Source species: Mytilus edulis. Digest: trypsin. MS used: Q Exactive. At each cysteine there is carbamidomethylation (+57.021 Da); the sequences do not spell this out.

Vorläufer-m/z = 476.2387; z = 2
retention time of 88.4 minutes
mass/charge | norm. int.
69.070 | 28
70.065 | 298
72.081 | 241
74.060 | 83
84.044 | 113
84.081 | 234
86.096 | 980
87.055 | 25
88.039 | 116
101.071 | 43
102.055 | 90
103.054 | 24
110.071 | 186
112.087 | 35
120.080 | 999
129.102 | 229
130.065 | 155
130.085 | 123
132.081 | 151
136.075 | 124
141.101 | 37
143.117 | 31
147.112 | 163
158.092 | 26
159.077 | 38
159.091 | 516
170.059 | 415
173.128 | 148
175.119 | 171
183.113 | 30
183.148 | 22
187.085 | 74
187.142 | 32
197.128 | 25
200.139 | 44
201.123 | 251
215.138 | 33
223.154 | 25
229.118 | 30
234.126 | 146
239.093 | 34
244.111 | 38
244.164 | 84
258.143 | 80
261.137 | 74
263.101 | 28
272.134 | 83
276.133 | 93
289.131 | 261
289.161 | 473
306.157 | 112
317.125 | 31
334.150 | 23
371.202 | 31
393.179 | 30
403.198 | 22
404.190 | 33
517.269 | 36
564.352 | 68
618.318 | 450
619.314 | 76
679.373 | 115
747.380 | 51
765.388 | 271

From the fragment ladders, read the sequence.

The precursor m/z of 476.2387 at charge 2+ translates to a neutral mass of 950.463 Da.

y series | from C-terminus | start H2O + H+ (19.018):
y1 175.119: +156.101 = R
y2 289.161: +114.042 = N
y3 404.190: +115.029 = D
y4 517.269: +113.079 = L/I
y5 618.318: +101.049 = T
y6 765.388: +147.070 = F
Beyond the last y ion, up to the whole peptide (MH+): 186.08 = W

The spectrum matches WFTLDNR, whose calculated mass is 950.461 Da. Caveat: nothing in these steps tells L from I.

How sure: firm
Identified fragments: y1 175.12, y2 289.16, y3 404.19, y4 517.27, y5 618.32, y6 765.39, b2 334.15, y1-NH3 158.09, y2-NH3 272.13, y6-H2O 747.38, a2 306.16, internal TL-CO 187.14, internal TL-H2O 197.13, internal LD-CO 201.12, internal TL 215.14, internal LD 229.12, Imm-T 74.06, Imm-L/I 86.10, Imm-N 87.06, Imm-D 88.04, Imm-R-NH3 112.09, Imm-F 120.08, Imm-W 159.09